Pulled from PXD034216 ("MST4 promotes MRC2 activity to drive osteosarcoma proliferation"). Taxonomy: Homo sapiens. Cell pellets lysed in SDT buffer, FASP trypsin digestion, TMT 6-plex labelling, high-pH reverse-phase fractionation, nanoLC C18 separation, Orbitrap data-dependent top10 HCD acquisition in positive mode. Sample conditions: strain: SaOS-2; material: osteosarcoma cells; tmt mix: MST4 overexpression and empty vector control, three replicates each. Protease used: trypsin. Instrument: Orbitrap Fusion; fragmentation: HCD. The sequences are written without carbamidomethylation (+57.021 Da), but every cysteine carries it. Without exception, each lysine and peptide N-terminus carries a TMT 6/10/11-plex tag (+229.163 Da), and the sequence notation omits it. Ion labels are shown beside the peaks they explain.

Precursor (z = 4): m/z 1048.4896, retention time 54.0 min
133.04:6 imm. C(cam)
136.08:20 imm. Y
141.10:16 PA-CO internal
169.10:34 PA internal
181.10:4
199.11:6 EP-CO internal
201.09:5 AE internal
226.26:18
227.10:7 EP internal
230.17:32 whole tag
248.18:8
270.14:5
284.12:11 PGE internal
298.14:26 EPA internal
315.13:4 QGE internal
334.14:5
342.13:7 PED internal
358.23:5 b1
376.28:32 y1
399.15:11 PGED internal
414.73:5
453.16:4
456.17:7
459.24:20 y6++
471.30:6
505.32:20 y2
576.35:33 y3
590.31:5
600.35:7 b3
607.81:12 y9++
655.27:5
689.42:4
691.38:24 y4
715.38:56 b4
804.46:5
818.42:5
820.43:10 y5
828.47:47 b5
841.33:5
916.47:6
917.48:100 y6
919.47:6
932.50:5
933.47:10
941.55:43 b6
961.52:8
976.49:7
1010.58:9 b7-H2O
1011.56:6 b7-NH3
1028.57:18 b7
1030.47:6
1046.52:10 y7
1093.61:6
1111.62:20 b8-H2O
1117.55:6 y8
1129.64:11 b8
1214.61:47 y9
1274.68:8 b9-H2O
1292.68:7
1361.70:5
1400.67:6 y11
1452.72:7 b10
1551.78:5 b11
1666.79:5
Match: QLEDILSTYCVDNNQGGPGEDGAQGEPAEPEDAEK (confidence 99%)
Modifications: only the fixed ones; Precursor mass error: +0.4 ppm; Share of listed intensity explained: 82%; Protein match: Alpha-taxilin (TXLNA, P40222); Protein's organism: Homo sapiens